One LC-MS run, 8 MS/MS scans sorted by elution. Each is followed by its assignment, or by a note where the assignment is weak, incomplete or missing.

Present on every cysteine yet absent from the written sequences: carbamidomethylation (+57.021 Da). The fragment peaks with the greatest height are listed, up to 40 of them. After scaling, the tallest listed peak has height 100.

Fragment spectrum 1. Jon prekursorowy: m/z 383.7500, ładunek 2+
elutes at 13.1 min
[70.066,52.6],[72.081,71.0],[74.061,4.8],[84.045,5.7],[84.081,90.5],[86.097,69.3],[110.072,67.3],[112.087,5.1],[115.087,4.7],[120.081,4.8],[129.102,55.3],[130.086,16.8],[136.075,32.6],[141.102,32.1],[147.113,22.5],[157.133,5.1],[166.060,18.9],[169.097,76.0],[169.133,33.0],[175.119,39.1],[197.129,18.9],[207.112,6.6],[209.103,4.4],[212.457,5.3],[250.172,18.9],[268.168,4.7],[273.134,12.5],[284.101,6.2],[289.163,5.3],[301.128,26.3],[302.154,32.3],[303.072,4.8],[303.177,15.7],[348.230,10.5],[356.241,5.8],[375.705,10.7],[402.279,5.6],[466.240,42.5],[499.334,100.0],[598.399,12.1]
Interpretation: APVPVKR (favoured, 75%)
Precursor neutral mass: 765.485 Da
Fragment ions:
m/z 175.119: y1
m/z 402.279: y3
m/z 499.334: y4
m/z 250.172: y4++
m/z 598.399: y5
m/z 348.230: y6++
m/z 169.097: b2
m/z 268.168: b3
m/z 141.102: a2
m/z 169.133: int. PV-CO
m/z 197.129: int. PV
m/z 70.066: immonium P
m/z 72.081: immonium V
m/z 84.081: immonium K-NH3
m/z 112.087: immonium R-NH3

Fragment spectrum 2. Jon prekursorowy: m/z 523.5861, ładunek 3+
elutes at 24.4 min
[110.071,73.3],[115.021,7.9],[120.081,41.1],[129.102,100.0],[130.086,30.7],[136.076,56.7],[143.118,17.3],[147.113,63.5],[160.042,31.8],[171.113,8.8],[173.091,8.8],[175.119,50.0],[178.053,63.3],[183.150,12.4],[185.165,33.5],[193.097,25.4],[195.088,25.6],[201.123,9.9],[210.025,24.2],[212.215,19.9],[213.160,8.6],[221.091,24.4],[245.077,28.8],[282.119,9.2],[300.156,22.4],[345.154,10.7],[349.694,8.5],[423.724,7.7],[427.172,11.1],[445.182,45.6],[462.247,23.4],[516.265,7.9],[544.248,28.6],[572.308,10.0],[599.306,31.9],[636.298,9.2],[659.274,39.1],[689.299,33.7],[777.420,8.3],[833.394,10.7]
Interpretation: HGSYVDENGNLHVK (probable, 90%)
Calculated monoisotopic mass: 1567.7379 Da | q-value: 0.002 | Precursor neutral mass: 1567.736 Da
Fragment ions:
m/z 147.113: y1
m/z 195.088: b2
m/z 282.119: b3
m/z 445.182: b4
m/z 544.248: b5
m/z 659.274: b6
m/z 129.102: y1-H2O
m/z 130.086: y1-NH3
m/z 427.172: b4-H2O
m/z 110.071: immonium H
m/z 136.076: immonium Y

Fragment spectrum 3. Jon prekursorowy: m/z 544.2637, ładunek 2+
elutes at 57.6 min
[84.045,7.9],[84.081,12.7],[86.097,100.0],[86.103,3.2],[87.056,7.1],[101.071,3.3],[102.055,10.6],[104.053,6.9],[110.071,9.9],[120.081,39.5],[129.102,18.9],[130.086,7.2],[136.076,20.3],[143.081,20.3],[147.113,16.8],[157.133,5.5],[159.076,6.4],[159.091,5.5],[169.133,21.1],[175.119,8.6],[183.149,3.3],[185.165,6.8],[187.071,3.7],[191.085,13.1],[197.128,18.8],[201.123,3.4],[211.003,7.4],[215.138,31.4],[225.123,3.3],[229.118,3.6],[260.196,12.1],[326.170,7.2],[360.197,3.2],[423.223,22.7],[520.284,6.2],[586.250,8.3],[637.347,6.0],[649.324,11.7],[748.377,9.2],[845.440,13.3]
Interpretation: SMTMFLTEK (outside chance, 35%)
Precursor neutral mass: 1086.513 Da
Fragment ions:
m/z 147.113: y1
m/z 637.347: y5
m/z 129.102: y1-H2O
m/z 130.086: y1-NH3
m/z 191.085: a2
m/z 84.045: immonium E-H2O
m/z 84.081: immonium K-NH3
m/z 86.097: immonium L/I
m/z 102.055: immonium E
m/z 104.053: immonium M
m/z 120.081: immonium F

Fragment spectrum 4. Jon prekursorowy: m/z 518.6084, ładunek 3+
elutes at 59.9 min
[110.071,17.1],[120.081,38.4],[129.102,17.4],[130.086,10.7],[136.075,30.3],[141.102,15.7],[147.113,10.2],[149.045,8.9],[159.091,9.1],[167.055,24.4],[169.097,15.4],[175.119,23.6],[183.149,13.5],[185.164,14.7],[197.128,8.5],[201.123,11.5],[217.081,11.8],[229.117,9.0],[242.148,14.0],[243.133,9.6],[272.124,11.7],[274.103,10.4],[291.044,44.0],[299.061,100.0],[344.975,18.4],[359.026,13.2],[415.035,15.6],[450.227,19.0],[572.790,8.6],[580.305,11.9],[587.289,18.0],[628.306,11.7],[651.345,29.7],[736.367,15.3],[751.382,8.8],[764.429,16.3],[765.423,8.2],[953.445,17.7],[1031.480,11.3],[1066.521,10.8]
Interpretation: APGLAAADAADAARAGGK (uncertain, 60%)
Precursor neutral mass: 1552.803 Da
Fragment ions:
m/z 147.113: y1
m/z 572.790: y13++
m/z 169.097: b2
m/z 1066.521: b13
m/z 129.102: y1-H2O
m/z 130.086: y1-NH3
m/z 141.102: a2

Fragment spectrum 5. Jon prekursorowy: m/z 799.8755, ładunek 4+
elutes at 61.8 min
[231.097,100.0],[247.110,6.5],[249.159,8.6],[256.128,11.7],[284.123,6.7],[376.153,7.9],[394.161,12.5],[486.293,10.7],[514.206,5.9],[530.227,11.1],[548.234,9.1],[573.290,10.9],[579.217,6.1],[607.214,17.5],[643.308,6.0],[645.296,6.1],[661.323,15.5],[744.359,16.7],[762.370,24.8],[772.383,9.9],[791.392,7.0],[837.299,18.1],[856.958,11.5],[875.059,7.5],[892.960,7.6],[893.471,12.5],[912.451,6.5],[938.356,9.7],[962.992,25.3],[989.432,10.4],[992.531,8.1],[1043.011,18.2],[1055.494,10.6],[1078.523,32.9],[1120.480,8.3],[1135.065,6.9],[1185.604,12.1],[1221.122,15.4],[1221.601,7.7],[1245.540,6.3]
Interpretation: no reliable match
Precursor neutral mass: 3195.473 Da
Some peaks fit a peptide that may have been co-isolated: M(ox)VETALTPDACYPD [z=2] - y2 231.097, b2 247.110, b3 376.153, y3 394.161, b5 548.234, b6 661.323, b7 762.370, y8 938.356

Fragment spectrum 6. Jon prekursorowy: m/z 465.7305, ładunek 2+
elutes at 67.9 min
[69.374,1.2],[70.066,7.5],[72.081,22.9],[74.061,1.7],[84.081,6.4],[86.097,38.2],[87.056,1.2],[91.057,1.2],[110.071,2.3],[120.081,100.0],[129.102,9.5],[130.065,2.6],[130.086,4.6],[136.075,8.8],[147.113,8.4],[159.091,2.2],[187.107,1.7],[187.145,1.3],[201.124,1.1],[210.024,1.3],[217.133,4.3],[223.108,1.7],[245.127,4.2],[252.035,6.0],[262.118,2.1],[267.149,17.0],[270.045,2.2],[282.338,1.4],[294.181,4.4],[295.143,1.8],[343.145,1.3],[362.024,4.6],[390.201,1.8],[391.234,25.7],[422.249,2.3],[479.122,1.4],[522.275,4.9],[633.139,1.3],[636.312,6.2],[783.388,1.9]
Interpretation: FFNNNFK (favoured, 80%)
Precursor neutral mass: 929.446 Da
Fragment ions:
m/z 147.113: y1
m/z 294.181: y2
m/z 522.275: y4
m/z 636.312: y5
m/z 783.388: y6
m/z 295.143: b2
m/z 129.102: y1-H2O
m/z 130.086: y1-NH3
m/z 267.149: a2
m/z 262.118: int. FN
m/z 84.081: immonium K-NH3
m/z 87.056: immonium N
m/z 120.081: immonium F

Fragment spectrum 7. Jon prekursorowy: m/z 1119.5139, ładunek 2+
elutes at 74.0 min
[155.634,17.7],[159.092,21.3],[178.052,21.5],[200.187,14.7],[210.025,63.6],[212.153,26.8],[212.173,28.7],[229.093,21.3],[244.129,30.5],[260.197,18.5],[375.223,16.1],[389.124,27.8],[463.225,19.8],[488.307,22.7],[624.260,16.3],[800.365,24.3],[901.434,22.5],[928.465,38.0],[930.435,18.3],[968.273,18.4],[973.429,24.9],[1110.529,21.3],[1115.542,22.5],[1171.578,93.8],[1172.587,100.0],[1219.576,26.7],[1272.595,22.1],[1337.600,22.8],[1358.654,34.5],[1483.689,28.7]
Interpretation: unknown
Precursor neutral mass: 2237.013 Da

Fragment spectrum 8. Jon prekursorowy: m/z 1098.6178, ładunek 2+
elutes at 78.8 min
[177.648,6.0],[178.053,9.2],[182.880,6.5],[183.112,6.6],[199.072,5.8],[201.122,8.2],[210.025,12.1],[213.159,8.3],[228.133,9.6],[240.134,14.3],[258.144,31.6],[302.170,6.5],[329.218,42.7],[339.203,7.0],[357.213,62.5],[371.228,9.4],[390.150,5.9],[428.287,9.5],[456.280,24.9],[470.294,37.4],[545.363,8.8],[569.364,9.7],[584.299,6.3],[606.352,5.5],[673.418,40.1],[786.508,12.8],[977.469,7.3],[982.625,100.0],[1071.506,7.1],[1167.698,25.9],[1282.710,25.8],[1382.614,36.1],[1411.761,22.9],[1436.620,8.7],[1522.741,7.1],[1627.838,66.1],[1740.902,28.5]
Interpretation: VTGVVISEEDGQPVIGASVLVK (probable, 90%)
Calculated monoisotopic mass: 2195.2049 Da | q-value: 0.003 | Precursor neutral mass: 2195.221 Da
Fragment ions:
m/z 545.363: y5
m/z 673.418: y7
m/z 786.508: y8
m/z 982.625: y10
m/z 1167.698: y12
m/z 1411.761: y14
m/z 1627.838: y16
m/z 201.122: b2
m/z 258.144: b3
m/z 357.213: b4
m/z 456.280: b5
m/z 569.364: b6
m/z 183.112: b2-H2O
m/z 240.134: b3-H2O
m/z 339.203: b4-H2O
m/z 329.218: a4
m/z 428.287: a5
m/z 213.159: int. VI
m/z 371.228: int. ASVL

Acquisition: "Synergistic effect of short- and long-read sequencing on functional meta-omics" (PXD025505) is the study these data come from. The study compares short-read, long-read and hybrid metagenomic assemblies for gene and protein prediction. For one human fecal sample from a healthy volunteer, metatranscriptomic and metaproteomic data were used to check the metagenome-based protein predictions. The single metaproteomic run is searched against the predicted protein databases. Experimental condition: organism: human gut metagenome; material: feces; clinical group: healthy; extract: protein fraction from sequential DNA/RNA/protein extraction, in-gel tryptic digest. The peptides result from digestion with trypsin. Spectra from Q Exactive HF.